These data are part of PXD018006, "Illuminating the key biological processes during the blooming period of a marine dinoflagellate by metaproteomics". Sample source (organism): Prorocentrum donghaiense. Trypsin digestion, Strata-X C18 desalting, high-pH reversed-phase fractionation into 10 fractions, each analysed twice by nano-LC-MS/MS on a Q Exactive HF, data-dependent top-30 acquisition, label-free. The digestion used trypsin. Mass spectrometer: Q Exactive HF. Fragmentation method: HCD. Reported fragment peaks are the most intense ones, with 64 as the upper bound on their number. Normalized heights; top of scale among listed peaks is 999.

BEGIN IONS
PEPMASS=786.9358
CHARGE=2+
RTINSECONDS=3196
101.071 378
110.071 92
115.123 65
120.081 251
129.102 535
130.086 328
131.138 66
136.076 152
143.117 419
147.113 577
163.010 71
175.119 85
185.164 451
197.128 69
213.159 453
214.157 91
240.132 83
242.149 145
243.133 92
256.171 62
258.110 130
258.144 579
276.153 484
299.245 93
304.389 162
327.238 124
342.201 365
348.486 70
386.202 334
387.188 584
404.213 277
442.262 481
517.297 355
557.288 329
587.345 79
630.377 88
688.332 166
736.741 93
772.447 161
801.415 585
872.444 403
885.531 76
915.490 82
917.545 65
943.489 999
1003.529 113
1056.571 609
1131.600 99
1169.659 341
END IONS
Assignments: y1 = 147.113, y2 = 276.153, y3 = 404.213, y4 = 517.297, y5 = 630.377, y7 = 772.447, y8 = 885.531, y10 = 1131.600, b2 = 214.157, b3 = 327.238, b4 = 442.262, b5 = 557.288, b6 = 688.332, b7 = 801.415, b8 = 872.444, b9 = 943.489, b10 = 1056.571, b11 = 1169.659, y1-H2O = 129.102, y1-NH3 = 130.086, y2-H2O = 258.144, y3-H2O = 386.202, y3-NH3 = 387.188, b2-NH3 = 197.128, a1 = 115.123, a3 = 299.245, a9 = 915.490, LQ internal = 242.149, Q immonium = 101.071
Likeliest peptide: K[Methyl]AIDDMIAALLQEK [85%]; else something unlisted [15%]
Modified residues: methylation on K1 | Elemental formula: C69H121N17O22S | Precursor mass error: -1.4 ppm | Intensity explained: 74% | Bonds covered: 12 of 13 | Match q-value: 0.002 | Source protein: Uncharacterized protein (PCOR1329_LOCUS7993, A0ABN9Q5C0) | Protein positions: 419-432 | Stretches of unproven order: K1-A2